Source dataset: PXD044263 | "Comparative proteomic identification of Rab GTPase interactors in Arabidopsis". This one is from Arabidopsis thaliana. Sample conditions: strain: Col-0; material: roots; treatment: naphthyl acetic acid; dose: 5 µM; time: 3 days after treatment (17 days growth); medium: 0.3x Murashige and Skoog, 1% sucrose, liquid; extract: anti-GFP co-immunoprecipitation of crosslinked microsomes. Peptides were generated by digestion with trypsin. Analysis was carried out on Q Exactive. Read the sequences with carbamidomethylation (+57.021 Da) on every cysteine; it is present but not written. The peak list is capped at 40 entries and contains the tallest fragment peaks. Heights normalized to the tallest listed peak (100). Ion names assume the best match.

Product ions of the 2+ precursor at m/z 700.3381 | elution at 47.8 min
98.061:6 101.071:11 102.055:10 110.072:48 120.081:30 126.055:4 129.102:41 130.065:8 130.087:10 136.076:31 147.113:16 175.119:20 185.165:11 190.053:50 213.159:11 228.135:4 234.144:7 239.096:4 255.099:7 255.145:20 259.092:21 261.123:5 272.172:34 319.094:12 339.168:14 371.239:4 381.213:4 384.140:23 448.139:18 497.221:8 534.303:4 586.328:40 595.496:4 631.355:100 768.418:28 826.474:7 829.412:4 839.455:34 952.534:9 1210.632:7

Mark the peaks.
175.119 (y1), 272.172 (y2), 371.239 (y3), 534.303 (y4), 631.355 (y5), 768.418 (y6), 839.455 (y7), 952.534 (y8), 1210.632 (y10), 190.053 (b1), 319.094 (b2), 448.139 (b3), 255.145 (y2-NH3), 255.099 (b2-CH4SO), 384.140 (b3-CH4SO), 497.221 (b4-CH4SO), 259.092 (EE internal), 261.123 (PY internal), 102.055 (imm(E)), 110.072 (imm(H)), 136.076 (imm(Y))

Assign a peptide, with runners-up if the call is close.
1) (ac)-M(ox)EELAHPYVPR [very strong, 99%]

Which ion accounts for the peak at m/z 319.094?
The ion b2 gives the peak at m/z 319.094; it corresponds to the first 2 residues (ME), charge 1+.